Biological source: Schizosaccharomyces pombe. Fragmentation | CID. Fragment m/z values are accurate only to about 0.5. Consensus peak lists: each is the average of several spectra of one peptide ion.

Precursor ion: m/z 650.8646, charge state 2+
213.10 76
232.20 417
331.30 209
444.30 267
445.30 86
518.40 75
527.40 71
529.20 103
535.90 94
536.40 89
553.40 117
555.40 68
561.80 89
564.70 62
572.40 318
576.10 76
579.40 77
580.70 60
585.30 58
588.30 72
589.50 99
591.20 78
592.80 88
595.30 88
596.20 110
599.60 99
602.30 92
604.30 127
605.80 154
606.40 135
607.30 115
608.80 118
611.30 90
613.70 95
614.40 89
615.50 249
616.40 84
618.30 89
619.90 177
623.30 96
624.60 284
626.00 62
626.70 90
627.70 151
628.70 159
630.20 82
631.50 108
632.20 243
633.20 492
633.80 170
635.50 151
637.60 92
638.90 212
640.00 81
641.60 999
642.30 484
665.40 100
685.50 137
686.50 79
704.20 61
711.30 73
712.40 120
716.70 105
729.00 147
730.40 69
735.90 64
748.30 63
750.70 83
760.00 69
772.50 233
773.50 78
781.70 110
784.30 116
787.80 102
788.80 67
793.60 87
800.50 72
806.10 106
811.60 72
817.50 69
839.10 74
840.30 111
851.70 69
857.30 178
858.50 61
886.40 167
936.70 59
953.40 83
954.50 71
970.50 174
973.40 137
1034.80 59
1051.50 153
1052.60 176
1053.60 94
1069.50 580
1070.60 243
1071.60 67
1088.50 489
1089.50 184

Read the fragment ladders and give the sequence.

Precursor neutral mass is 1299.715 Da (m/z 650.8646, charge state 2+).

Start at 19.018 (water plus a proton) and follow the y series from the C-terminus:
y2 232.20: +213.18 = a mass that would fit G + R, or N + V
y3 331.30: +99.10 = V
y4 444.30: +113.00 = L/I
y5 572.40: +128.10 = K/Q
y6 685.50: +113.10 = L/I
y7 772.50: +87.00 = S
y8 886.40: +113.90 = N
y9 973.40: +87.00 = S
y10 1088.50: +115.10 = D
The last y ion falls 212.22 short of MH+, which corresponds to a mass that would fit D + P, or L/I + V

Reading the b ions from the N-terminus, with a proton (1.007) as the start:
b2 213.10: +212.09 = a mass that would fit D + P, or L/I + V
b ion 529.20: +316.10 = a gap (residues unknown)
b ion 857.30: +328.10 = a gap (residues unknown)
b ion 970.50: +113.20 = L/I
b ion 1069.50: +99.00 = V
Between the last b ion and the whole peptide (MH+ - H2O): 213.21 = a mass that would fit G + R, or N + V

Sequence with mass gaps: <212.09>DSNSL(K/Q)LV<213.18>. L = Leu or Ile.

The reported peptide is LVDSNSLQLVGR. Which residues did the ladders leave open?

The gap of 212.09 is LV, calculated 212.152.
The gap of 213.18 is GR, calculated 213.123.
Total: 1299.715 Da calculated, 1299.715 Da from the precursor.

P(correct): 0.99
Fragment annotation:
mz,ion
641.60,precursor-H2O 2+
1069.50,b10
1088.50,y10
232.20,y2
572.40,y5
444.30,y4
1070.60,b10 iso1
772.50,y7
331.30,y3
1089.50,y10 iso1
857.30,b8
1052.60,b10-NH3
970.50,b9
886.40,y8
1051.50,b10-H2O
973.40,y9
685.50,y6
712.40,b7-NH3
529.20,b5
1053.60,b10-NH3 iso1
445.30,y4 iso1
953.40,b9-NH3
686.50,y6 iso1
773.50,y7 iso1
213.10,b2
711.30,b7-H2O
588.30,a6
555.40,y5-NH3